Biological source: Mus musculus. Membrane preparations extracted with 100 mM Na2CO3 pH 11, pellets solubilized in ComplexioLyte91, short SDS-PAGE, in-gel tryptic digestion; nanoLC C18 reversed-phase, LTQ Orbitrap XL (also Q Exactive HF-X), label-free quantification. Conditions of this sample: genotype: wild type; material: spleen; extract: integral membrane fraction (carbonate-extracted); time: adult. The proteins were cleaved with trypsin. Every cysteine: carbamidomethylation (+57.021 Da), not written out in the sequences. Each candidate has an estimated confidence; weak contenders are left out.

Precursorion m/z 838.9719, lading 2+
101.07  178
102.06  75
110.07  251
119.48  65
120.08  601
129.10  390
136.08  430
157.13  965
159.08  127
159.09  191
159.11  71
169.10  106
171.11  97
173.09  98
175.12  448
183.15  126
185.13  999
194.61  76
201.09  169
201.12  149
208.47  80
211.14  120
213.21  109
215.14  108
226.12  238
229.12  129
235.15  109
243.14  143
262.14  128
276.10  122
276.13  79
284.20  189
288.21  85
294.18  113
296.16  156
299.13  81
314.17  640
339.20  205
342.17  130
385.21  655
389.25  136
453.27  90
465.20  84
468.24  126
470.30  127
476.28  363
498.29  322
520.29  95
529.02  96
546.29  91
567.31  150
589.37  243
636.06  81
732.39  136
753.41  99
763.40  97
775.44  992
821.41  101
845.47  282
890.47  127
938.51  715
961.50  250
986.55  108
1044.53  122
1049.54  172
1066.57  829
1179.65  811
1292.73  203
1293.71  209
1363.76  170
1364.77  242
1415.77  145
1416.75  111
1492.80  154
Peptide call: AIEALLQYWISTLR
Match confidence: near certain, 99%
Chemical formula: C79H125N19O21
Mass error: -0.3 ppm
Explained intensity: 63%
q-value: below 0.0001
Taxon: Mus musculus
Observed mass: 1675.929 Da
Peak annotations: 101.07: imm Q; 102.06: imm E; 136.08: imm Y; 157.13: a2; 159.09: imm W; 173.09: internal-EA-CO; 175.12: y1; 185.13: b2; 201.09: internal-EA; 201.12: internal-IS; 215.14: internal-TL; 243.14: internal-IE; 288.21: y2; 296.16: b3-H2O; 314.17: b3; 385.21: b4; 389.25: y3; 470.30: a5; 476.28: y4; 498.29: b5; 589.37: y5; 775.44: y6; 938.51: y7; 1049.54: y8-NH3; 1066.57: y8; 1179.65: y9; 1292.73: y10; 1363.76: y11; 1364.77: y11 isotope; 1492.80: y12